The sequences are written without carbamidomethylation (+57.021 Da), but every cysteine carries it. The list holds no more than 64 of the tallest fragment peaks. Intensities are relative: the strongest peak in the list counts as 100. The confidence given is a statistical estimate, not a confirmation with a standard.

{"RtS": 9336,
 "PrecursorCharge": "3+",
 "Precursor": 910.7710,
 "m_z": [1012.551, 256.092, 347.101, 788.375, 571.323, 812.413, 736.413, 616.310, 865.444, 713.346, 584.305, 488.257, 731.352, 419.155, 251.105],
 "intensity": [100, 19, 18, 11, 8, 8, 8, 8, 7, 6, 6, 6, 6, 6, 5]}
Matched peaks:
- 731.35: y6
- 788.38: y7 +G
- 584.31: b6
- 713.35: b7 +E
- 812.41: b8 +V
Likeliest peptide: (+26)-ITGTNAEVMPAQWEFQIGPCEGIR
Probability: 35%
Alternative assignments: another sequence or form (confidence 65%)

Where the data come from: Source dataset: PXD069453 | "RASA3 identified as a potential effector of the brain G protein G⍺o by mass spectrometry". The sample originates from Mus musculus. Sample conditions: material: whole brain lysate immunoprecipitate; treatment: anti-Gαo IP, GDP; dose: 100 µM nucleotide; extract: gel plug in-gel tryptic digest. Proteolysis was carried out with trypsin. The experiment used Q Exactive Plus as its mass spectrometer.